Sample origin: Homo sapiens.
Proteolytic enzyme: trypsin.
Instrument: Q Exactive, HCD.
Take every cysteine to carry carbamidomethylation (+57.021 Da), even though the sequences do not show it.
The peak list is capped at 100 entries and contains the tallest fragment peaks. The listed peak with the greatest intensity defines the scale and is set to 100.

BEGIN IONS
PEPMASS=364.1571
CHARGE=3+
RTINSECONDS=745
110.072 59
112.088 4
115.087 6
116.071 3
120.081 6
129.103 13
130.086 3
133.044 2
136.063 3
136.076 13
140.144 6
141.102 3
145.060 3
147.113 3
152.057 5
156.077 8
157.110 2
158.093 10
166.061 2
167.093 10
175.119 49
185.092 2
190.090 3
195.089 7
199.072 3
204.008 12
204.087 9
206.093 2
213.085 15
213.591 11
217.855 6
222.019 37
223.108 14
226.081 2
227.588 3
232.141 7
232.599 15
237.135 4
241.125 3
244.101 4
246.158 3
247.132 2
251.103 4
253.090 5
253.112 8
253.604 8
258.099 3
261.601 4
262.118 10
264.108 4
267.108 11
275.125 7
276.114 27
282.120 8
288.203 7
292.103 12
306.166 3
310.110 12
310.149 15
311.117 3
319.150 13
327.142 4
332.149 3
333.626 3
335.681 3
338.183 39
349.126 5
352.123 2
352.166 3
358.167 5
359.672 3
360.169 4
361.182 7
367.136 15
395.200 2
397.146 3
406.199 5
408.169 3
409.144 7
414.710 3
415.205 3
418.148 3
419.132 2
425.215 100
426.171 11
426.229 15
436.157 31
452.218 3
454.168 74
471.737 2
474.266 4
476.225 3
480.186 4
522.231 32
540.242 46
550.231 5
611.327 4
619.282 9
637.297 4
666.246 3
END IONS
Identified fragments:
m/z 175.119: y1
m/z 338.183: y2
m/z 425.215: y3
m/z 540.242: y4
m/z 637.297: y5
m/z 319.150: y5 2+
m/z 367.136: b4
m/z 454.168: b5
m/z 227.588: b5 2+
m/z 276.114: b6 2+
m/z 666.246: b7
m/z 333.626: b7 2+
m/z 157.110: y1-H2O
m/z 158.093: y1-NH3
m/z 522.231: y4-H2O
m/z 619.282: y5-H2O
m/z 310.149: y5-H2O 2+
m/z 292.103: b3-H2O
m/z 349.126: b4-H2O
m/z 436.157: b5-H2O
m/z 267.108: b6-H2O 2+
m/z 145.060: a2
m/z 282.120: a3
m/z 426.171: a5
m/z 167.093: internal HG-CO
m/z 185.092: internal SP
m/z 195.089: internal HG
m/z 213.085: internal PD
m/z 223.108: internal SY-CO
m/z 251.103: internal SY
m/z 397.146: internal DHGS
m/z 110.072: immonium H
m/z 112.088: immonium R-NH3
m/z 136.076: immonium Y
Sequences that fit: {"GDHGSPDSYR": "almost certain"}
Modifications: none | Theoretical neutral mass: 1089.4476 Da | Intensity explained: 64% | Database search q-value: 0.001 | From protein: Adenylosuccinate lyase (ADSL, P30566) | Location: 5-14 | Taxon: Homo sapiens